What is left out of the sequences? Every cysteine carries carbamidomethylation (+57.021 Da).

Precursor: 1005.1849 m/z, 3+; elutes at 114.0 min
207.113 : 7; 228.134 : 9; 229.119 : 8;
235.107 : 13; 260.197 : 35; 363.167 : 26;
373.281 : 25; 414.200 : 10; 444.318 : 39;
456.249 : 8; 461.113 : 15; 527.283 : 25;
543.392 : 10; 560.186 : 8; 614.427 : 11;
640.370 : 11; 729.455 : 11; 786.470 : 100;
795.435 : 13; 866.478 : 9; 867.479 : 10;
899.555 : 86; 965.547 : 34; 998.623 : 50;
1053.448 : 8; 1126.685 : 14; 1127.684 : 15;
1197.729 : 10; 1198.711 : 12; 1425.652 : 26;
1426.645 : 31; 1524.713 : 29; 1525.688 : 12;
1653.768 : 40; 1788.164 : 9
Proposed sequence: ATSITLHAAVDDDDVEYAQVLGDAVALIK
ID confidence: 0.99
Molecular formula: C132H213N33O47 | Calculated mass: 3012.5292 Da | Share of listed intensity explained: 87% | Cleavages seen: 17 of 28 | Precursor neutral mass: 3012.533 Da | Order taken from the database: A1-A8, I28-K29
Fragment matches: 207.113 = int YA-28, 228.134 = int QV, 229.119 = int VE, 235.107 = int YA, 260.197 = y(2), 363.167 = int YAQ, 373.281 = y(3), 444.318 = y(4), 456.249 = b(5)-18, 461.113 = int DDDD, 543.392 = y(5), 614.427 = y(6), 729.455 = y(7), 786.470 = y(8), 795.435 = b(8), 866.478 = b(9), 899.555 = y(9), 965.547 = b(10), 998.623 = y(10), 1126.685 = y(11), 1127.684 = y(11) M+1, 1197.729 = y(12), 1425.652 = b(14), 1426.645 = b(14) M+1, 1524.713 = b(15), 1653.768 = b(16)

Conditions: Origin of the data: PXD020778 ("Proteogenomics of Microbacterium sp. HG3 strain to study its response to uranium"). The sample under study is from Microbacterium sp. Sample conditions: strain: HG3. The digesting enzyme was trypsin. MS used: Q Exactive HF.